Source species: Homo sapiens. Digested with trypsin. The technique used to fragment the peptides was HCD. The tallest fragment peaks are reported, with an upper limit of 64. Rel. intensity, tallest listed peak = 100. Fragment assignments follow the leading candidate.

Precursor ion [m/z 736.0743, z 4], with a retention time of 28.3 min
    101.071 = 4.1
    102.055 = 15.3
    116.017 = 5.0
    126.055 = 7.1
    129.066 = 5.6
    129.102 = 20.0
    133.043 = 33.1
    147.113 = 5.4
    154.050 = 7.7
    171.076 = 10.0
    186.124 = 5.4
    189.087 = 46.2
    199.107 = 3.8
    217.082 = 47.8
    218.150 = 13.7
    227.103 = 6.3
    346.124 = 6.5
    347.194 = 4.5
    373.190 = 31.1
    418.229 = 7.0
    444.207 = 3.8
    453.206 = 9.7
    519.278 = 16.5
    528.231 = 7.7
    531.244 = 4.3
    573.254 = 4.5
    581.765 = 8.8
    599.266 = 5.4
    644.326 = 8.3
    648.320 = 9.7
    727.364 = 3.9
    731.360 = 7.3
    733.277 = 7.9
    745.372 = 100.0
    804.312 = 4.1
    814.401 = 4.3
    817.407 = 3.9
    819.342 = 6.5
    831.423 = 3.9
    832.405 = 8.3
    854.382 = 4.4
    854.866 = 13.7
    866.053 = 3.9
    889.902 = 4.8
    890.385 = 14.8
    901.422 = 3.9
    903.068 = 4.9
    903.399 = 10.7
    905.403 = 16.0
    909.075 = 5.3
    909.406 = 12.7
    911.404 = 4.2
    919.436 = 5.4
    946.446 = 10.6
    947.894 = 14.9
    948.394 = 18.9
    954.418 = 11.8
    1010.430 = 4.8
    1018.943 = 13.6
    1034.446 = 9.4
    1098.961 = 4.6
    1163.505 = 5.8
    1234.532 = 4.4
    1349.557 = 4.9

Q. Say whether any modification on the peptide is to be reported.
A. Yes. The peptide carries the following: carbamidomethylation on C14 and carbamidomethylation on C20.

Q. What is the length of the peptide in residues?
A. Peptide length = 27 residues.

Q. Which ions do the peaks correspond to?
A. 101.071 imm Q, 102.055 imm E, 129.102 y1-H2O+, 133.043 imm C(cam), 147.113 y1+, 186.124 internal-GK, 189.087 a2+, 199.107 internal-PE-CO, 217.082 b2+, 218.150 y2+, 227.103 internal-PE, 346.124 b3+, 347.194 y3+, 373.190 y7++, 418.229 y4+, 444.207 internal-EEGK, 453.206 y8++, 519.278 y5+, 528.231 internal-PETAE, 531.244 b5+, 573.254 b11-NH3++, 581.765 b11++, 599.266 internal-PETAEA, 644.326 b6+, 648.320 y6+, 727.364 y7-H2O+, 731.360 b7+, 745.372 y7+, 814.401 b8-H2O+, 819.342 y14++, 832.405 b8+, 854.382 b16++, 854.866 y15++, 866.053 y24+++, 889.902 b17++, 890.385 y16++, 901.422 b9-H2O+, 905.403 y8+, 909.075 y25+++, 909.406 y25+++ iso1, 919.436 b9+, 947.894 y17++, 948.394 y17++ iso1, 954.418 b18++, 1010.430 b19-NH3++, 1018.943 b19++, 1034.446 y9+, 1098.961 b20++, 1234.532 y11+, 1349.557 y12+

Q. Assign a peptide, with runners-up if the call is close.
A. SEEGKLSTSQDAAC[Carbamidomethyl]KDAEEC[Carbamidomethyl]PETAEAK
Confidence in the match: 99%
Alternative assignments: nothing close

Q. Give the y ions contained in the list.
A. y1, y2, y3, y4, y5, y6, y7, y8, y9, y11, y12, y14, y15, y16, y17, y24 and y25.

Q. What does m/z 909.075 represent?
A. Peak m/z 909.075 -> y25+++: the last 25 residues (EGKLSTSQDAACKDAEECPETAEAK), charge 3+.

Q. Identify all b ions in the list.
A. b2, b3, b5, b6, b7, b8, b9, b11, b16, b17, b18, b19 and b20.

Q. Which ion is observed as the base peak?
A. What appears at m/z 745.372 is y7+, namely the last 7 residues (PETAEAK), charge 1+.